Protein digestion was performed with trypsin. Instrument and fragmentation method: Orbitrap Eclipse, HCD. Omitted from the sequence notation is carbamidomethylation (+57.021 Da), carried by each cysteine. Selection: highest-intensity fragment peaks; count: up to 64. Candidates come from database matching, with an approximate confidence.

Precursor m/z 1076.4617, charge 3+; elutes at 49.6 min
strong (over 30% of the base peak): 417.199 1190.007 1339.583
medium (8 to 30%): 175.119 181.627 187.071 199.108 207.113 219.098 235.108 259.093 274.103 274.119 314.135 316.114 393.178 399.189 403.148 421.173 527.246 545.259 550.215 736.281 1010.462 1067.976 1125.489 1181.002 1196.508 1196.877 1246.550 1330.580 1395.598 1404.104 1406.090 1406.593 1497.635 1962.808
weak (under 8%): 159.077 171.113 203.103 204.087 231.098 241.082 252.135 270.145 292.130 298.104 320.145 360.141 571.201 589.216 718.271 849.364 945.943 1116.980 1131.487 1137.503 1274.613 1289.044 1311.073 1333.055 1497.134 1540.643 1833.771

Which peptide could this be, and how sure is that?
FSGEEGEIEDDESGTENREEKDSLQPTAE, 0.99

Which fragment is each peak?
219.098 [y2]; 320.145 [y3]; 417.199 [y4]; 545.259 [y5]; 945.943 [y17(2+)]; 1010.462 [y18(2+)]; 1067.976 [y19(2+)]; 1125.489 [y20(2+)]; 1190.007 [y21(2+)]; 1246.550 [y22(2+)]; 1311.073 [y23(2+)]; 1339.583 [y24(2+)]; 1404.104 [y25(2+)]; 1497.134 [y27(2+)]; 235.108 [b2]; 292.130 [b3]; 421.173 [b4]; 550.215 [b5]; 736.281 [b7]; 849.364 [b8]; 1406.090 [b25(2+)]; 399.189 [y4-18]; 527.246 [y5-18]; 1116.980 [y20-17(2+)]; 1181.002 [y21-18(2+)]; 1330.580 [y24-18(2+)]; 1395.598 [y25-17(2+)]; 274.119 [b3-18]; 718.271 [b7-18]; 1333.055 [b24-18(2+)]; 207.113 [a2]; 393.178 [a4]; 159.077 [int(GT)]; 171.113 [int(PT-28)]; 187.071 [int(GE)]; 199.108 [int(PT)]; 203.103 [int(TE-28)]; 231.098 [int(TE)]; 241.082 [int(EE-18)]; 252.135 [int(PTA-18)]; 259.093 [int(EE)]; 270.145 [int(PTA)]; 274.103 [int(SGE)]; 298.104 [int(GEE-18)]; 316.114 [int(GEE)]; 403.148 [int(SGEE)]; 1406.593 [b25(2+) 13C]; 1497.635 [y27(2+) 13C]